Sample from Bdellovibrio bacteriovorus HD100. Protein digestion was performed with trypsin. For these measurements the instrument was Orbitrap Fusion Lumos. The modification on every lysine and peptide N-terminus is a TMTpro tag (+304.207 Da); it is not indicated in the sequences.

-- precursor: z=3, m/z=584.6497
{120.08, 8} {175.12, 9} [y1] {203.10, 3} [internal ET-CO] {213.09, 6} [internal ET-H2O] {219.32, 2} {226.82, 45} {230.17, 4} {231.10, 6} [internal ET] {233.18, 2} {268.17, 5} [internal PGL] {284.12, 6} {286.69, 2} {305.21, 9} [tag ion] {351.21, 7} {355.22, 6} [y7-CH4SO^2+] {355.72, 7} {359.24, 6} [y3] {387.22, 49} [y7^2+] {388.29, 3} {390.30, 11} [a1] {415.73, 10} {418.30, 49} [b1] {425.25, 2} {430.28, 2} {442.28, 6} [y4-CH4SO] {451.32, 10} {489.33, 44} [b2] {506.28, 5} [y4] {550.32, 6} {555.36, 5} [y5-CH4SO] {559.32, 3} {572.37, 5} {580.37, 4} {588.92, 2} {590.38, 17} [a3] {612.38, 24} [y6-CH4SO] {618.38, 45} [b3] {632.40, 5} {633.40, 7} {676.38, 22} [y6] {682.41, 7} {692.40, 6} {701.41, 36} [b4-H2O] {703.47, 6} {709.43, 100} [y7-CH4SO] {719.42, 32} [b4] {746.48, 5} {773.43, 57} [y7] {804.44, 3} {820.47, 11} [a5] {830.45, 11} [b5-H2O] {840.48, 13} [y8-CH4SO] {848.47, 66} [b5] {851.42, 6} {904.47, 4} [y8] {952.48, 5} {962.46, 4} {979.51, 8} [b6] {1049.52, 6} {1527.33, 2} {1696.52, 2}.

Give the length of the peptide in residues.
It has 13 residues.

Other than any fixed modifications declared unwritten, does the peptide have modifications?
Yes, the peptide has oxidation on M10.

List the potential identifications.
IAETEMPGLM[Oxidation]ALR - firm, 99%
Probably mixed in: LATLPTYEEAIAR/3 at m/z 584.67, with y4 430.28, y5 559.32, b4 703.47, y7 851.42, y9 1049.52